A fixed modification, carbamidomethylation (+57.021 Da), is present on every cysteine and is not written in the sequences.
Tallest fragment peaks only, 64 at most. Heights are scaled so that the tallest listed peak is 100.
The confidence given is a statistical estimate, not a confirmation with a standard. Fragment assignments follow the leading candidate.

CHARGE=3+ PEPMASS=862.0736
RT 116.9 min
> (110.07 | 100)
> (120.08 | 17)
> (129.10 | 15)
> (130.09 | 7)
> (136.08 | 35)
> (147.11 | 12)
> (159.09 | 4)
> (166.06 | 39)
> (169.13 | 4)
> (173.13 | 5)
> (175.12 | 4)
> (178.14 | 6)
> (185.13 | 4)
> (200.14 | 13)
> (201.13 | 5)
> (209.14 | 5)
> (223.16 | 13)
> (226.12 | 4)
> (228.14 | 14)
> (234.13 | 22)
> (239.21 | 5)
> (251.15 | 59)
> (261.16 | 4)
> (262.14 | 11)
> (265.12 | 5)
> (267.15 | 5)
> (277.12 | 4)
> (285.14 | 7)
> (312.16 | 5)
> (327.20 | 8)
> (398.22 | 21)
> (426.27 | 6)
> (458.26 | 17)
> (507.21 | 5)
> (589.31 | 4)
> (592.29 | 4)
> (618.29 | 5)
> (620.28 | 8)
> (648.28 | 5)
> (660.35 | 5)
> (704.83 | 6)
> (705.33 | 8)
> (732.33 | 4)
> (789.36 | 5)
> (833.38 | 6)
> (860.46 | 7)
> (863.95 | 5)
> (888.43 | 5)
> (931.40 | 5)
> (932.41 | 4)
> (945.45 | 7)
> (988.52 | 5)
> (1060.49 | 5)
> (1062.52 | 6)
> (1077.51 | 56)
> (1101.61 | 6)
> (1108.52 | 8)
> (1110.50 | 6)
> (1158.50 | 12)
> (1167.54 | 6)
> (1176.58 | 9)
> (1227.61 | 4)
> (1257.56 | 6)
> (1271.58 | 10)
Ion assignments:
110.07 immonium H
251.15 b2
1077.51 y9
136.08 immonium Y
398.22 b3
120.08 immonium F
458.26 y4
129.10 y1-H2O
223.16 a2
147.11 y1
262.14 y2
1271.58 b10
1176.58 y10
705.33 b11++ M+1
1108.52 b9
130.09 y1-NH3
945.45 b8
285.14 internal-HF
1167.54 y19++
704.83 b11++
833.38 y7
789.36 b6
618.29 y5
888.43 b7
1060.49 y9-NH3
312.16 internal-PVD
732.33 y6
277.12 internal-FE
Proposed sequence: IHFFEDVGYYHVPFTNCPVDK (very high, 99%)
Monoisotopic mass: 2583.1893 Da; Backbone bonds with an ion: 15 of 20; Source protein: Glycolipid 2-alpha-mannosyltransferase 1 (MNT1, Q00310); Species: Candida albicans
Likely co-fragmented peptide: IYDDLLQSLAGQQTR/2 at m/z 860.95, with y1 175.12, b4 507.21, y5 589.31, y6 660.35, y8 860.46, y9 988.52, y10 1101.61

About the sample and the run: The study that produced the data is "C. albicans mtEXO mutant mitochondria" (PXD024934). Species: Candida albicans. Cleavage enzyme: trypsin. Run on LTQ Orbitrap Elite, fragmented with HCD.